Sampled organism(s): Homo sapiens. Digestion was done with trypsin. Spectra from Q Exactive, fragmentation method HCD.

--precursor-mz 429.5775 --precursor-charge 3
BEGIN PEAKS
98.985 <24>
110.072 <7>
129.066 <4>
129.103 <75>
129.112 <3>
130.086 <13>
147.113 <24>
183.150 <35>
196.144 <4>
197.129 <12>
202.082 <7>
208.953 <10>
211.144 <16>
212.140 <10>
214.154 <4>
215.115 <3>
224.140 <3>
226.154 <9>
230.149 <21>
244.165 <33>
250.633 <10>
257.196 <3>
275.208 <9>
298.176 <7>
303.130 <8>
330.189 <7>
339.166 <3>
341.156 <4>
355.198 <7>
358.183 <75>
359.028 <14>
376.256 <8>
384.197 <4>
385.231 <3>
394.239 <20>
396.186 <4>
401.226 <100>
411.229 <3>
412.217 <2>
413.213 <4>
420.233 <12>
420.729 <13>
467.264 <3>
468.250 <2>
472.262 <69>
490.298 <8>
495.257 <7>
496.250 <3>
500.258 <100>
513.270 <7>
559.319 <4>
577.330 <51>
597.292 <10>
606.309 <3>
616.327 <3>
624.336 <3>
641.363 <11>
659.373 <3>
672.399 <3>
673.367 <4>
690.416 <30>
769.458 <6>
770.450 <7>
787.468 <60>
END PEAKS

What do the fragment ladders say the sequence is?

Precursor record: m/z 429.5775 | charge 3+ | neutral mass 1285.711 Da.

Take water plus a proton (19.018) as the start and read the y series from the C-terminus:
y1 147.113: +128.095 = K
y2 275.208: +128.095 = K
y3 376.256: +101.048 = T
y4 490.298: +114.042 = N
y5 577.330: +87.032 = S
y6 690.416: +113.086 = L/I
y7 787.468: +97.052 = P
From the final y ion to the whole peptide (MH+): 499.25 = an unread stretch

b series, N-terminal end first, starting from the mass of a proton (1.007):
b? 358.183: +357.176 = an unread stretch
b? 500.258: +142.075 = possibly A + A

So far the sequence reads <gap 357.176><gap 142.075>PLSNTKK, with masses in place of the unread parts. L is written for L/I.

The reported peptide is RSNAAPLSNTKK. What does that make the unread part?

357.176 Da is RSN, whose residues add up to 357.176.
142.075 Da is AA, whose residues add up to 142.074.
Calculated mass 1285.710 Da; observed 1285.711 Da.

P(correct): 99%
Annotated peaks:
  129.103 y1-H2O
  129.112 a1
  130.086 y1-NH3
  147.113 y1
  183.150 int. PL-CO
  202.082 int. SN
  211.144 int. PL
  212.140 int. TK-H2O
  215.115 b4^2
  230.149 int. TK
  250.633 b5^2
  257.196 y2-H2O
  275.208 y2
  298.176 int. PLS
  303.130 int. SNT
  330.189 a3
  341.156 b3-NH3
  358.183 b3
  376.256 y3
  385.231 y7-H2O^2
  394.239 y7^2
  412.217 int. PLSN
  472.262 a5
  490.298 y4
  500.258 b5
  513.270 int. PLSNT
  559.319 y5-H2O
  577.330 y5
  641.363 int. PLSNTK
  672.399 y6-H2O
  690.416 y6
  769.458 y7-H2O
  787.468 y7